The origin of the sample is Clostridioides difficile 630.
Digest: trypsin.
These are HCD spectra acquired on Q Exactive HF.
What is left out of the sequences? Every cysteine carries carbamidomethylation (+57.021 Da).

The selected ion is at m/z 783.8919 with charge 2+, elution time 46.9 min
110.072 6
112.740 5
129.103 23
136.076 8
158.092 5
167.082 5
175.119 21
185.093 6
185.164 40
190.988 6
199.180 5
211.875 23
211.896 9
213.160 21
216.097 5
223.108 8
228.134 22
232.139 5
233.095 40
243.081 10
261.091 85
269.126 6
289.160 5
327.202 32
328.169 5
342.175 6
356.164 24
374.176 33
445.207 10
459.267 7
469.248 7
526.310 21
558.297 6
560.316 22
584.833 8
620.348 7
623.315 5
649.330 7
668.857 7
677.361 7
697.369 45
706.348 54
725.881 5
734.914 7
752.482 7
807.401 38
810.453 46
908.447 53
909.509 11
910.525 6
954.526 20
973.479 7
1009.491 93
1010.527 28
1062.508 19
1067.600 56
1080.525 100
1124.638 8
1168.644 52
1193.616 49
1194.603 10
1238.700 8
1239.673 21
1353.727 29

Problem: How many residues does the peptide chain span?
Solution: Number of residues: 15.

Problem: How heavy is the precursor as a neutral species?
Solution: It comes to 1565.769 Da, via (m/z − 1.00728) × 2.

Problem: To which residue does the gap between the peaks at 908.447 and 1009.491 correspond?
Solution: Subtraction gives 101.044, which matches the residue mass of threonine (T) (101.048).

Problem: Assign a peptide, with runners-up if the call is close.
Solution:
1. EMILATTTGTSATNR (confident)

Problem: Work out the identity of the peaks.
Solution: 1080.53 y11, 1009.49 y10, 261.09 b2, 706.35 y7, 908.45 y9, 1193.62 y12, 233.10 a2, 807.40 y8, 374.18 b3, 356.16 b3-H2O, 175.12 y1, 1062.51 y11-H2O, 243.08 b2-H2O, 649.33 y6, 469.25 b4-H2O, 558.30 b5, 289.16 y2, 216.10 int TN, 158.09 y1-NH3

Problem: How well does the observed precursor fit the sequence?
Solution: The expected m/z is 783.8932, making the error -1.7 ppm.

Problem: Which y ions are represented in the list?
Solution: y1, y2, y6, y7, y8, y9, y10, y11 and y12.

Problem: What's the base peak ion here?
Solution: m/z 1080.525 represents y11, namely the last 11 residues (ATTTGTSATNR), charge 1+.